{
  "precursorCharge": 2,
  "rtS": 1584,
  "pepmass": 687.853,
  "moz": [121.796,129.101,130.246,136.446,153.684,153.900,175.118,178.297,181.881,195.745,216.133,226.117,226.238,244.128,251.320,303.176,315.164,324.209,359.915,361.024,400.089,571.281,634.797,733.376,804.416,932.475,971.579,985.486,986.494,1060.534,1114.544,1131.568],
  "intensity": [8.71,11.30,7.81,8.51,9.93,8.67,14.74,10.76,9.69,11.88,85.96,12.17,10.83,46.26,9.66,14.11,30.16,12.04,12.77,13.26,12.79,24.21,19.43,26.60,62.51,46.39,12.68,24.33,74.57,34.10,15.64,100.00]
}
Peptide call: [+57.0215]-SVAQQASLTEQR 60% / none of these 40%
Observed mass: 1373.691 Da
Labelled peaks: 175.12 -> y1, 216.13 -> a2, 226.12 -> b2-18, 244.13 -> b2, 303.18 -> y2, 315.16 -> b3, 571.28 -> b5, 733.38 -> y6, 804.42 -> y7, 932.48 -> y8, 1060.53 -> y9, 1114.54 -> y10-17, 1131.57 -> y10

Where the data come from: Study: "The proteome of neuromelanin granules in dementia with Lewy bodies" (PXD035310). Sample species: Homo sapiens. Exploratory study of the proteome of neuromelanin granules and the surrounding substantia nigra tissue, isolated by laser microdissection from post-mortem brains of dementia with Lewy bodies cases and healthy controls. Global label-free data-dependent proteomics was validated by targeted parallel reaction monitoring. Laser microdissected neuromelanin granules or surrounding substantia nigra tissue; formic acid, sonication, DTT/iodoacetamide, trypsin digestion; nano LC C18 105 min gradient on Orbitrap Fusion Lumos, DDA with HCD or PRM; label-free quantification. Proteins were digested with trypsin. The spectra come from Orbitrap Fusion Lumos, and fragmentation was by HCD.